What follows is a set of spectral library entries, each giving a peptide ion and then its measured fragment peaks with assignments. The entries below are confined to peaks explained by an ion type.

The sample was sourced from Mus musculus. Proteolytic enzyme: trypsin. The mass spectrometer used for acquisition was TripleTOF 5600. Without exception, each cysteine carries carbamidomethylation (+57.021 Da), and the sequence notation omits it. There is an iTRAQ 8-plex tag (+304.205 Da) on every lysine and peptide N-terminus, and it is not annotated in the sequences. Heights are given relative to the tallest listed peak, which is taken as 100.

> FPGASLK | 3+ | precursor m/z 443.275
155.079 17 PG internal
216.095 2 GAS internal
226.117 8 PGA internal
305.209 18 whole tag
424.281 22 a1
451.314 64 y1
452.276 100 b1
564.400 11 y2
606.348 29 b3
633.422 2 y3-H2O
649.393 4 a4
651.431 7 y3
677.386 11 b4
746.419 6 b5-H2O
761.482 2 y5-H2O
764.420 5 b5
779.487 6 y5
Confidence: 0.99

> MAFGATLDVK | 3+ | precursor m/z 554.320
305.210 38 whole tag
408.254 23 a1
436.252 91 b1
451.318 100 y1
479.299 17 a2
507.291 58 b2
550.386 32 y2
626.357 17 a3
654.356 46 b3
665.410 32 y3
711.388 35 b4
754.417 24 a5
782.423 30 b5
865.447 23 b6-H2O
1111.574 17 b8
Confidence: 0.99

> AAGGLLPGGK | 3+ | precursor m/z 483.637
127.086 6 PG-CO internal
155.080 8 PG internal
212.102 4 PGG internal
305.211 11 whole tag
348.250 5 a1
376.246 43 b1
419.288 4 a2
447.282 19 b2
451.313 9 y1
504.303 22 b3
508.331 16 y2
561.326 100 b4
565.357 43 y3
662.409 44 y4
674.411 60 b5
787.499 13 b6
Confidence: 0.99